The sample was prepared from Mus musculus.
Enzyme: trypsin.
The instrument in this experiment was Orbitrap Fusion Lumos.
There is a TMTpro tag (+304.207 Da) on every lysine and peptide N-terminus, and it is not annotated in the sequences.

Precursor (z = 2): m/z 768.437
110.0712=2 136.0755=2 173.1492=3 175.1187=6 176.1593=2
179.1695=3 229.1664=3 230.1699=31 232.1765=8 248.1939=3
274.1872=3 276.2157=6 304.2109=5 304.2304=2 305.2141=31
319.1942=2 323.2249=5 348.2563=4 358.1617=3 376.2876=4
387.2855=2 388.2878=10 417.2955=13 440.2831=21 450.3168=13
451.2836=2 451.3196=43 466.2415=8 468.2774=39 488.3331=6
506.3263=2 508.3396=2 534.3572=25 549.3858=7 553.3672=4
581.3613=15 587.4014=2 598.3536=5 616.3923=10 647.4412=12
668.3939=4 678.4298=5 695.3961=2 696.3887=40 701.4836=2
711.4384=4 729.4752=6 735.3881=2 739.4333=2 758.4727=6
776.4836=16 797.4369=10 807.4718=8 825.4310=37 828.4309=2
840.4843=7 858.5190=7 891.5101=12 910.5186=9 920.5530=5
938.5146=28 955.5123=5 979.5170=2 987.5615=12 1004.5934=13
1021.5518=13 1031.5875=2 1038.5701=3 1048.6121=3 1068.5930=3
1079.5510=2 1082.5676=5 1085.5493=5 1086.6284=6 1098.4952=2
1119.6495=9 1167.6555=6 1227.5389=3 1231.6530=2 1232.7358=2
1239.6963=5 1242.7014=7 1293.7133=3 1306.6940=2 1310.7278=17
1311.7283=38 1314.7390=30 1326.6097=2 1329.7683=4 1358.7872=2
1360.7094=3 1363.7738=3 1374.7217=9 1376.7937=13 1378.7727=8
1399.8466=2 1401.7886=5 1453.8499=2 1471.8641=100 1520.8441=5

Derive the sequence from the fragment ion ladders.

For precursor m/z 768.437 and charge 2+: neutral mass 1534.859 Da.

y series, read from the C-terminus, starting from water plus a proton (19.018):
y1 451.3196: +432.3018 = K(+304.21)
y2 598.3536: +147.0340 = M(+15.99)
y3 711.4384: +113.0848 = L/I
y4 840.4843: +129.0459 = E
y5 955.5123: +115.0280 = D
y6 1068.5930: +113.0807 = L/I
Taking the last y ion from MH+ leaves 467.27 = Y with the terminal +304.21

b ions, from the N-terminus, starting at a proton (1.007):
b1 468.2774: +467.2701 = Y with the terminal +304.21
b2 581.3613: +113.0839 = L/I
b3 696.3887: +115.0274 = D
b4 825.4310: +129.0423 = E
b5 938.5146: +113.0836 = L/I
b6 1085.5493: +147.0347 = M(+15.99)
End of the b ladder to MH+ - H2O: 432.31 = K(+304.21)

The spectrum matches YLDELM[Oxidation]K, whose calculated mass is 1534.856 Da. These steps cannot tell L from I.

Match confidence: 0.99
Annotated peaks: 136.0755 is imm Y, 305.2141 is tag ion, 358.1617 is int. LDE, 440.2831 is a1+, 451.3196 is y1+, 468.2774 is b1+, 534.3572 is y2-CH4SO+, 553.3672 is a2+, 581.3613 is b2+, 598.3536 is y2+, 647.4412 is y3-CH4SO+, 668.3939 is a3+, 696.3887 is b3+, 711.4384 is y3+, 776.4836 is y4-CH4SO+, 797.4369 is a4+, 825.4310 is b4+, 840.4843 is y4+, 891.5101 is y5-CH4SO+, 910.5186 is a5+, 938.5146 is b5+, 955.5123 is y5+, 1004.5934 is y6-CH4SO+, 1021.5518 is b6-CH4SO+, 1068.5930 is y6+, 1085.5493 is b6+